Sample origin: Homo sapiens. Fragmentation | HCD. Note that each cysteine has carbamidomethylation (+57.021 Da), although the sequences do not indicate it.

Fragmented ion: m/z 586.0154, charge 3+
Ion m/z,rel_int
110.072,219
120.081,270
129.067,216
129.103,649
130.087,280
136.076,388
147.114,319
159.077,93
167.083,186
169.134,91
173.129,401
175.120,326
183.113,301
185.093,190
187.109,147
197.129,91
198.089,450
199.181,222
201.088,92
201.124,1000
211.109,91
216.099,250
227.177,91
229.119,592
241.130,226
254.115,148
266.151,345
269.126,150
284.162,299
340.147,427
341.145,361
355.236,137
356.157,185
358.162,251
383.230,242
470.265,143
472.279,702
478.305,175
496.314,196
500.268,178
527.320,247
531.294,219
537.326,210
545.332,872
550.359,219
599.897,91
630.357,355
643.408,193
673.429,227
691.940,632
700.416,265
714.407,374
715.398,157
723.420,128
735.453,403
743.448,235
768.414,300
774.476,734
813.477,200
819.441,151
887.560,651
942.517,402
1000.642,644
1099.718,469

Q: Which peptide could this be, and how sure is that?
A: AGSASPSVVLITKPTTVK 99%

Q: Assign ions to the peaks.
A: 545.33 (y(5)) | 774.48 (y(7)) | 887.56 (y(8)) | 129.10 (y(1)-18) | 1000.64 (y(9)) | 691.94 (y(13)^2+) | 1099.72 (y(10)) | 198.09 (b(3)-18) | 735.45 (y(14)^2+) | 266.15 (int. PSV-18) | 147.11 (y(1)) | 284.16 (int. PSV) | 130.09 (y(1)-17) | 216.10 (b(3)) | 527.32 (y(5)-18) | 383.23 (int. PSVV) | 673.43 (y(6)) | 550.36 (y(10)^2+) | 129.07 (b(2)) | 496.31 (int. PSVVL) | 643.41 (y(12)^2+) | 356.16 (b(5)-18) | 269.13 (b(4)-18) | 599.90 (y(11)^2+)